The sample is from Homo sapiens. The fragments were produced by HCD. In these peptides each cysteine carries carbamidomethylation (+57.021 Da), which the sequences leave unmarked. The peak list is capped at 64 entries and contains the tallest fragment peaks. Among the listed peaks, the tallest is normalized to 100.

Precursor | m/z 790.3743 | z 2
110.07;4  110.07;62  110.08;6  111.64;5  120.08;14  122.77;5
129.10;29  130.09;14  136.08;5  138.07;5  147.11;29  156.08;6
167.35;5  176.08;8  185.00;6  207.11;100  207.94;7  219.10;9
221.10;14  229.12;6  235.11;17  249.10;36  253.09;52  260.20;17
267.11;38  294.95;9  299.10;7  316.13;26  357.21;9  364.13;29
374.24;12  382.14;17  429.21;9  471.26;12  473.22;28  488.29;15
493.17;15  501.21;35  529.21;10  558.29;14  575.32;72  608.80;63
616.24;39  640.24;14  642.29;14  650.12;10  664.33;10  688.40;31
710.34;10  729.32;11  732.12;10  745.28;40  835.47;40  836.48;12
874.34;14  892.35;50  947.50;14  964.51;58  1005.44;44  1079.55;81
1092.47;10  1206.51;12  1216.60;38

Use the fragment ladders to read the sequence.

With m/z 790.3743 and charge 2+, the precursor has a neutral mass of 1578.734 Da.

y ladder, read from the C-terminal end, beginning with water plus a proton (19.018):
y1 147.11: +128.09 = K
y2 260.20: +113.09 = L/I
y3 374.24: +114.04 = N
y4 488.29: +114.05 = N
y5 575.32: +87.03 = S
y6 688.40: +113.08 = L/I
y7 835.47: +147.07 = F
y8 964.51: +129.04 = E
y9 1079.55: +115.04 = D
y10 1216.60: +137.05 = H
The gap from the last y ion to the whole peptide (MH+) is 363.14, which corresponds to residues left unassigned

b ions, from the N-terminus, starting at a proton (1.007):
b2 235.11: +234.10 = tentatively A + Y, or F + S, or H + P, order unknown
b4 501.21: +266.10 = tentatively E + H, order unknown
b5 616.24: +115.03 = D
b6 745.28: +129.04 = E
b7 892.35: +147.07 = F
b8 1005.44: +113.09 = L/I
b9 1092.47: +87.03 = S
b10 1206.51: +114.04 = N
Beyond the last b ion, up to the whole peptide (MH+, less water): 355.22 = residues left unassigned

Given the precursor mass, the b ion at 235.11 and the y ion at 1216.60 break bonds that are 129.04 apart: E

That gives [gap 234.10]EHDEFLSNNLK; these steps do not settle the rest. L is written for L/I.

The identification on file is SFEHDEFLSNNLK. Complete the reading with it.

SF accounts for the 234.10 gap (calc. 234.100).
Peptide mass: 1578.731 Da (calculated).

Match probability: 0.99
Annotated peaks: 110.07 (Imm-H), 120.08 (Imm-F), 129.10 (y1-H2O+), 130.09 (y1-NH3+), 147.11 (y1+), 207.11 (a2+), 235.11 (b2+), 249.10 (int. EH-H2O), 253.09 (int. HD), 260.20 (y2+), 267.11 (int. EH), 316.13 (int. SNN), 357.21 (y3-NH3+), 364.13 (int. EHD-H2O), 374.24 (y3+), 382.14 (int. EHD), 471.26 (y4-NH3+), 473.22 (a4+), 488.29 (y4+), 501.21 (b4+), 529.21 (int. FEHD), 558.29 (y5-NH3+), 575.32 (y5+), 608.80 (y10++), 616.24 (b5+), 664.33 (y11-H2O++), 688.40 (y6+), 745.28 (b6+), 835.47 (y7+), 874.34 (b7-H2O+), 892.35 (b7+), 964.51 (y8+), 1005.44 (b8+), 1079.55 (y9+), 1092.47 (b9+), 1206.51 (b10+), 1216.60 (y10+)